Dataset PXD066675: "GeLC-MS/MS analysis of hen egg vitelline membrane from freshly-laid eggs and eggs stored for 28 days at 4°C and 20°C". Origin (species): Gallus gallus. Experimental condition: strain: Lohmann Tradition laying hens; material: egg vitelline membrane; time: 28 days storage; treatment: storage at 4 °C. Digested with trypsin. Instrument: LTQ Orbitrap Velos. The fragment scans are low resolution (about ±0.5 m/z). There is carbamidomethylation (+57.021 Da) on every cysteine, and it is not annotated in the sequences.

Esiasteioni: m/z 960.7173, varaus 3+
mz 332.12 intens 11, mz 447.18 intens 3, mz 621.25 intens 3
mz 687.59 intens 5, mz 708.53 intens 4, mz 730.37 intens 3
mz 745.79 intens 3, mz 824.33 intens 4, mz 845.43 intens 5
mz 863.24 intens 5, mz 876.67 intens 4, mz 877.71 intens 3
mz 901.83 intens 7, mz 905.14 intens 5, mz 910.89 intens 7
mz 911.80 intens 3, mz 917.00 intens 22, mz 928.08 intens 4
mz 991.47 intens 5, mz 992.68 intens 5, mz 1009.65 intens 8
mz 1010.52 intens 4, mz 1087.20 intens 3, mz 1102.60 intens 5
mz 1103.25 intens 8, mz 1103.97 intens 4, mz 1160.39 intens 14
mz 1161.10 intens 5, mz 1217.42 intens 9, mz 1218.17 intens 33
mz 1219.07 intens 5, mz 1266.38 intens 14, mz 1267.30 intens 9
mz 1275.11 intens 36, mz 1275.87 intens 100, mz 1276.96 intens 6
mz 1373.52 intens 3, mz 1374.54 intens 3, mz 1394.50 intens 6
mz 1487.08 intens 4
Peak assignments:
332.12	y3
447.18	y4
863.24	y7
991.47	y8
1394.50	y11
1087.20	y17^2
621.25	b5
708.53	b6
1373.52	b11
687.59	b11^2
1009.65	b16^2
1160.39	b18^2
1275.11	b20^2
845.43	y7-H2O
1103.25	y9-NH3
1217.42	b19^2 or y10-NH3
1266.38	b20-H2O^2 or b20-NH3^2
1374.54	b11+i
Best candidate: LTSRYSCCETDLCNEKWDDDPTD
Estimated confidence: confident, 99%
Modified residues: only the fixed ones | Formula: C116H174N32O48S3 | Calculated monoisotopic mass: 2879.1320 Da | Intensity explained: 37% | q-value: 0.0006 | Protein: HEP21 secreted LY6/PLAUR domain containing, MHCB region (HEP21, E6N1V2) | Residues: 85-107 | Species: Gallus gallus | Precursor neutral mass: 2879.130 Da | Order taken from the database: L1-Y5, C7-D11, C13-E15, W17-D18, P21-D23